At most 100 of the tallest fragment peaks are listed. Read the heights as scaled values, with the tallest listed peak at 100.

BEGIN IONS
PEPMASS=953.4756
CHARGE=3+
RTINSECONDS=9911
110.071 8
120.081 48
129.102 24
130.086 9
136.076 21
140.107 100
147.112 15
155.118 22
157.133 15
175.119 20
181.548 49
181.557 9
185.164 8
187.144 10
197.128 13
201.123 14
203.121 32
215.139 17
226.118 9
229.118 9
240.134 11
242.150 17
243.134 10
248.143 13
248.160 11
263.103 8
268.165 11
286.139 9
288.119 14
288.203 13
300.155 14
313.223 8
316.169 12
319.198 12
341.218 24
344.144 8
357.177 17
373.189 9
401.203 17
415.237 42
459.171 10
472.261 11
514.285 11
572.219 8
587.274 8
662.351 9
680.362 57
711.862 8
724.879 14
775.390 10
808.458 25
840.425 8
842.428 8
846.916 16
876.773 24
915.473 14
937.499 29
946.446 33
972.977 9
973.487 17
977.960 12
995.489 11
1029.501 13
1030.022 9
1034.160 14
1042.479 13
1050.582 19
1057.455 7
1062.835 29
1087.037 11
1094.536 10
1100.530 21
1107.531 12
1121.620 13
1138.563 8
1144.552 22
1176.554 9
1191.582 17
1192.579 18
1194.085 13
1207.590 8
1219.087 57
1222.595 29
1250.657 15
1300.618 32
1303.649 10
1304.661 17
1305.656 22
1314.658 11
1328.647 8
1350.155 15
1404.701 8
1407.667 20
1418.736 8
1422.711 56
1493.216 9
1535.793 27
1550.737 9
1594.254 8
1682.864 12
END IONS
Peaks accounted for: y6 (680.362), y13 (1422.711), immonium F (120.081), b3 (415.237), a2 (203.121), y22 2+ (1222.595), y8 (937.499), y14 (1535.793), y7 (808.458), y1-H2O (129.102), y23 3+ (876.773), internal K[Propionyl]GV (341.218), y20 2+ (1144.552), y23-H2O 2+ (1305.656), immonium Y (136.076), y9 (1050.582), y11 (1250.657), y1 (147.112), y16 2+ (915.473), y10 (1121.620), y21 2+ (1194.085), b9 (1029.501), y3 (319.198), y15 (1682.864), y23 2+ (1314.658), b4 (472.261), y19 2+ (1087.037), y2 (248.160), internal DDLD (459.171), y1-NH3 (130.086), y6-H2O (662.351), y17 2+ (972.977), internal IGD (286.139), internal MK[Propionyl]G (373.189), b10 (1176.554), y13 2+ (711.862), internal DDL (344.144), y13-H2O (1404.701), b20 2+ (1138.563)
Top hit: VMK[Propionyl]GVDDLDFFIGDEAIEKPTYATK [90%]
Modified residues: propionylation on K3
Formula: C130H200N28O42S
Precursor error: -1.6 ppm
Matched intensity: 43%
Bond coverage: 20 of 24
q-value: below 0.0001
Protein's organism: Homo sapiens
Observed mass: 2857.405 Da

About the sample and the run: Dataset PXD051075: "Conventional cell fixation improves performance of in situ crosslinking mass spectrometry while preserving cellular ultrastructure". The study covers Escherichia coli and Homo sapiens. Sample details: strain: A549; material: cells; treatment: 4% formaldehyde fixation; dose: 1 mM labeling reagent; time: 30 min labeling; medium: Ham's F-12K with 10% FBS. Protein digestion was performed with trypsin. Fragmentation was carried out by HCD, with Orbitrap Eclipse as the instrument.